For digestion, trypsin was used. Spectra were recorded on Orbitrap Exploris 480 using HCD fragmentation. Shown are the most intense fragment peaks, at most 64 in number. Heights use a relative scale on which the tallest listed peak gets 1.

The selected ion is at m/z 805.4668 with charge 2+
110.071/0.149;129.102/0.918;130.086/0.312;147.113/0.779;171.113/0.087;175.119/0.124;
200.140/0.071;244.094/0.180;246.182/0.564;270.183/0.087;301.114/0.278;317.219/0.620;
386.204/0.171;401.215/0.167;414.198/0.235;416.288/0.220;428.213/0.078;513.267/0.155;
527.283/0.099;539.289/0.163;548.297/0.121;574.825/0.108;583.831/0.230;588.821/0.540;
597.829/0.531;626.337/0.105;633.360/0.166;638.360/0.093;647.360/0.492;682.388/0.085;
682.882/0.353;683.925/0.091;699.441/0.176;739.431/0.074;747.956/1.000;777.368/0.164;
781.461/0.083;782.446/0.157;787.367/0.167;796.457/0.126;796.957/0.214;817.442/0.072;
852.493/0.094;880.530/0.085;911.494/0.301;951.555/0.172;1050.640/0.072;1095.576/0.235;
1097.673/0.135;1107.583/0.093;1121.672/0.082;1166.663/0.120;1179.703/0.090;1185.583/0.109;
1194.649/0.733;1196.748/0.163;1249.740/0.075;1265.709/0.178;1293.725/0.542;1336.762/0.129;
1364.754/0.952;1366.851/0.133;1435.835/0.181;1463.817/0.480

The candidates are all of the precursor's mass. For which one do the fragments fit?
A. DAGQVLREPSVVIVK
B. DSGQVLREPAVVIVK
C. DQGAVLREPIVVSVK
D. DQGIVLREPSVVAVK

D - DQGIVLREPSVVAVK. In terms of matched b and y ions, the counts are 10 for A, 7 for B, 10 for C and 25 for D.

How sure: almost certain, 99%
Assigned peaks: y1-H2O 129.10 | y1-NH3 130.09 | y1 147.11 | internal GI 171.11 | b2 244.09 | y2 246.18 | internal GIV 270.18 | b3 301.11 | y3 317.22 | a4 386.20 | b4 414.20 | y4 416.29 | b5 513.27 | b10-H2O++ 539.29 | b10++ 548.30 | b11-H2O++ 588.82 | b11++ 597.83 | b12-H2O++ 638.36 | b12++ 647.36 | b13++ 682.88 | y13++ 683.93 | y7 699.44 | y14++ 747.96 | b7 782.45 | p-H2O++ 796.46 | p-NH3++ 796.96 | b8 911.49 | b10 1095.58 | y10 1097.67 | y11-NH3 1179.70 | b11 1194.65 | y11 1196.75 | b12 1293.73 | a13 1336.76 | b13 1364.75 | y13 1366.85 | a14 1435.84 | b14 1463.82